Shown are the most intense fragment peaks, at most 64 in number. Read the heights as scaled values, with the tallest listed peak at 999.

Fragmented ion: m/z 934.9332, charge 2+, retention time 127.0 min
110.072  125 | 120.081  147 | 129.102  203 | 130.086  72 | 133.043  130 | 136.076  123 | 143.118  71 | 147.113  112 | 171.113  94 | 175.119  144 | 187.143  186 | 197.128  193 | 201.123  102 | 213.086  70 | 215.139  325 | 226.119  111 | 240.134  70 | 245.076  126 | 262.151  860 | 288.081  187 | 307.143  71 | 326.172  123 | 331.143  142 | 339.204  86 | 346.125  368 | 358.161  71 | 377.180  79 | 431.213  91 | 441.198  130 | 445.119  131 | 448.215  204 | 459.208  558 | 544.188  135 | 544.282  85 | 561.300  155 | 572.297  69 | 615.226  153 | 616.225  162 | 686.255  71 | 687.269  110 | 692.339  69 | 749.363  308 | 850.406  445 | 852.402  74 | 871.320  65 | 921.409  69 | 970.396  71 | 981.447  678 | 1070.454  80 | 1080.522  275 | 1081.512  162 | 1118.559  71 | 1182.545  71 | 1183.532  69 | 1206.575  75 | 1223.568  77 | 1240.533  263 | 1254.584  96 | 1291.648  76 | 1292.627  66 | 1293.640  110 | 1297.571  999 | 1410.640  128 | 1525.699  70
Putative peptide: LTEDIGC[+57.0215]VMTGMIADSR (very high, 99%)
Modifications: carbamidomethylation on C7; Molecular formula: C75H129N21O28S3; Precursor error: +2.2 ppm; Bonds covered: 15 of 16; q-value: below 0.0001; Source protein: Proteasome subunit alpha type (DPMN_093928, A0A9D4R1C7); Protein positions: 72-88; Observed mass: 1867.852 Da
Peak assignments: Imm-C(cam) at 133.043, int(IG-CO) at 143.118, int(IG) at 171.113, y1 at 175.119, a2 at 187.143, b2-H2O at 197.128, b2 at 215.139, int(ED) at 245.076, y2 at 262.151, b3-H2O at 326.172, int(IGC[+57.0215]) at 331.143, int(TED) at 346.125, int(EDI) at 358.161, y3 at 377.180, a4 at 431.213, b4-H2O at 441.198, y4 at 448.215, b4 at 459.208, y5 at 561.300, b5 at 572.297, y6 at 692.339, y7 at 749.363, y8 at 850.406, y9 at 981.447, y10 at 1080.522, y11 at 1240.533, y12 at 1297.571, y13 at 1410.640, y14 at 1525.699

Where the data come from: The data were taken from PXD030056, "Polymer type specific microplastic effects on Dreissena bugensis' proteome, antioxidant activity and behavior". Sample origin: Dreissena rostriformis bugensis. Conditions of this sample: material: digestive gland. The digest was prepared with trypsin. Instrument for these spectra: Q Exactive HF-X.